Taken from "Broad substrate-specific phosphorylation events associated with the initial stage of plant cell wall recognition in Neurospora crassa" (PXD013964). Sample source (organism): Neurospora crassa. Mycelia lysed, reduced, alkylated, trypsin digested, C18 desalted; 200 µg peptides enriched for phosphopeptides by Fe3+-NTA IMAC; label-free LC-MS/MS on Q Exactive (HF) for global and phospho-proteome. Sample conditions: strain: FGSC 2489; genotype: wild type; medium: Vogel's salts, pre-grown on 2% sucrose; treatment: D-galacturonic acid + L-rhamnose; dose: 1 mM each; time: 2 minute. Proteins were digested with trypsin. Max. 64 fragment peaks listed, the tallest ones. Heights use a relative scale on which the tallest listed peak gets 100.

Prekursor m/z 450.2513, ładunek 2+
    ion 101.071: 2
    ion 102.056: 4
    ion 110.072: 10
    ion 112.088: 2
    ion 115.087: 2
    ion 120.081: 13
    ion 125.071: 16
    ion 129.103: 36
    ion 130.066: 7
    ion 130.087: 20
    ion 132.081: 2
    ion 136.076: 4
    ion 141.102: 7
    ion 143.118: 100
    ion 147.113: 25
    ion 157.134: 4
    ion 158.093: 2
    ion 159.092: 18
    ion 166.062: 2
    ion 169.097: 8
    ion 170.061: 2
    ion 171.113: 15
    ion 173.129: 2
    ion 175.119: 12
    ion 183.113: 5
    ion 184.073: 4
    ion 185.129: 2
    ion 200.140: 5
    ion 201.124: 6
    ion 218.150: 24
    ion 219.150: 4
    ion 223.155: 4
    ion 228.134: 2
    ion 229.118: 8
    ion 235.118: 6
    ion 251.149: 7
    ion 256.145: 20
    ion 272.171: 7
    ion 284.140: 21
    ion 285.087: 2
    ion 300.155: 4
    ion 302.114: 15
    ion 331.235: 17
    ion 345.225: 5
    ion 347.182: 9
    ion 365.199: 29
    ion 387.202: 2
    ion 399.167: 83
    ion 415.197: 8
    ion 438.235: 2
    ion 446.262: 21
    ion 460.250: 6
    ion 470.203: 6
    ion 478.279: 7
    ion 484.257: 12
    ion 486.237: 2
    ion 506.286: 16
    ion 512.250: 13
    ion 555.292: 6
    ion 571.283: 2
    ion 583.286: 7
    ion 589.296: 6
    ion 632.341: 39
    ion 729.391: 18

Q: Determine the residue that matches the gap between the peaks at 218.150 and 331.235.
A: It works out to 113.085, which fits leucine or isoleucine (L/I) (residue mass 113.084).

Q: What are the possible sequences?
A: GLPWDIAK
Estimated confidence: 99%
Alternatives: nothing close

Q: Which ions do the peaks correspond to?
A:
129.10 y1-H2O
130.09 y1-NH3
143.12 a2
147.11 y1
157.13 IA-CO internal
159.09 Imm-W
171.11 b2
185.13 IA internal
200.14 y2-H2O
201.12 y2-NH3
218.15 y2
229.12 DI internal
256.15 PW-CO internal
284.14 PW internal
300.16 DIA internal
302.11 WD internal
331.24 y3
365.20 y6²⁺
399.17 PWD internal
415.20 WDI internal
446.26 y4
486.24 WDIA internal
512.25 LPWD internal
583.29 PWDIA internal
632.34 y5
729.39 y6

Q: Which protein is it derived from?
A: 2-keto-4-pentenoate hydratase (NCU03283, V5IR23), residues 120 to 127.

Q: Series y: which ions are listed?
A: y1, y2, y3, y4, y5 and y6.

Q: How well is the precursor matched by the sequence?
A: Computed m/z 450.2529, giving -3.6 ppm error.